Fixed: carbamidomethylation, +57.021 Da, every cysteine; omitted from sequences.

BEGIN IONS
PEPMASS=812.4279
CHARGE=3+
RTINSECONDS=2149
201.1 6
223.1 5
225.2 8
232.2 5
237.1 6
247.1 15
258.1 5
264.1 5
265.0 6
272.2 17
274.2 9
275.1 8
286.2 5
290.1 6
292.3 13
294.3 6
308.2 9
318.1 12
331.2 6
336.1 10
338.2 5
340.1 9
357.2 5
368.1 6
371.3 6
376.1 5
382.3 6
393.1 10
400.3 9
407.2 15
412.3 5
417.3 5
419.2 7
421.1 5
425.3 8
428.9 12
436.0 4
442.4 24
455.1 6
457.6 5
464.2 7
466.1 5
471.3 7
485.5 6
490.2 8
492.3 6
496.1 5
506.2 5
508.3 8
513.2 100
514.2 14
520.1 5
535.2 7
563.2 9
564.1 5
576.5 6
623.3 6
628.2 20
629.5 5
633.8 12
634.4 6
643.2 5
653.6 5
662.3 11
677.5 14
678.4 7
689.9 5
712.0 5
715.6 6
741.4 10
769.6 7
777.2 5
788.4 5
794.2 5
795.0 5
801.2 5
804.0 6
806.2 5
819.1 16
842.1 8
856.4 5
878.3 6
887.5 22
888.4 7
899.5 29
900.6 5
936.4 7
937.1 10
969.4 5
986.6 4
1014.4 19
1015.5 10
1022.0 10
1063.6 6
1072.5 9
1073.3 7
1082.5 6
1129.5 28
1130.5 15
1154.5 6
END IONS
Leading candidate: KYTAVVHGLISHDDGTIDAPIGR (confidence 99%)
PTMs: none | Precursor error: +0.6 ppm | Intensity explained: 50% | Bond coverage: 17 of 22 | Protein match: Uncharacterized RNA pseudouridine synthase YlyB (ylyB, Q45480) | Position in protein: 169-191 | Taxon: Bacillus subtilis
Ions assigned: a_2 at 264.1; b_2-H2O at 274.2; b_3 at 393.1; b_7^2 at 400.3; b_8^2 at 428.9; y_4 at 442.4; b_4 at 464.2; y_5 at 513.2; y_5 iso1 at 514.2; b_5 at 563.2; y_6 at 628.2; y_12^2 at 633.8; b_6 at 662.3; y_13^2 at 677.5; y_7 at 741.4; y_16^2 at 819.1; b_8 at 856.4; y_17^2 at 887.5; y_9 at 899.5; y_9 iso1 at 900.6; y_18^2 at 937.1; b_9 at 969.4; y_19^2 at 986.6; y_10 at 1014.4; y_10 iso1 at 1015.5; y_20^2 at 1022.0; y_21^2 at 1072.5; b_10 at 1082.5; y_11 at 1129.5; y_11 iso1 at 1130.5

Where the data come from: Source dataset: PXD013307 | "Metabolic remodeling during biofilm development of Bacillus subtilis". The material is from Bacillus subtilis subsp. subtilis NCIB 3610 = ATCC 6051 = DSM 10. Recorded for this sample: strain: NCIB 3610; material: pellicle biofilm cells; time: 28 h. Protease used: trypsin. Fragment ions were generated by HCD. MS2 resolution: low (0.5 m/z tolerance).